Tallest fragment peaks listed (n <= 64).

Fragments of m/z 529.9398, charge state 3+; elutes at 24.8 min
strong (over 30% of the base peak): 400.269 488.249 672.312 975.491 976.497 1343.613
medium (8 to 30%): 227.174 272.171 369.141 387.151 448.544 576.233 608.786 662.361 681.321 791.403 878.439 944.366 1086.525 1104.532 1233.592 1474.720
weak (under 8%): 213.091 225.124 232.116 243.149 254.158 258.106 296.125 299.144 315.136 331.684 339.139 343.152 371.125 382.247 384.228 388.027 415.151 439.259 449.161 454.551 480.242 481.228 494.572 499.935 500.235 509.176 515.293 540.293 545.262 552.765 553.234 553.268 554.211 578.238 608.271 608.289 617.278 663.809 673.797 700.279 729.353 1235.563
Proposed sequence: ILQEEPSEFDPRK
Confidence: 99%
Modifications: none
Elemental formula: C70H110N18O24
Calculated mass: 1586.7940 Da
Mass error: +2.2 ppm
Share of listed intensity explained: 68%
Protein's organism: Brucella abortus
Observed mass: 1586.798 Da
Residues whose order the peaks leave open: Q3-E4, P11-K13
Interpreted peaks:
- b2, 227.174
- y5²⁺, 331.684
- internal QEE-H2O, 369.141
- internal QEE, 387.151
- y3, 400.269
- y11³⁺, 454.551
- y8²⁺, 488.249
- internal LQEE, 500.235
- y4, 515.293
- y9²⁺, 552.765
- y9²⁺ isotope, 553.268
- internal PSEFD, 576.233
- y10-H2O²⁺, 608.289
- y10-NH3²⁺, 608.786
- y5, 662.361
- y11-H2O²⁺, 672.312
- y11²⁺, 681.321
- y12-NH3²⁺, 729.353
- y6, 791.403
- y7, 878.439
- y8, 975.491
- y9-H2O, 1086.525
- y9, 1104.532
- y11-H2O, 1343.613
- y12, 1474.720

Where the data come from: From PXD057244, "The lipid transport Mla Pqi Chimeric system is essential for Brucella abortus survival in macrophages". Organism: Brucella abortus. Sample conditions: material: cell lysate; extract: Strep-tag affinity pull-down of MpcA (MagStrep XT beads). Protein cleavage by trypsin. Instrument: timsTOF Pro.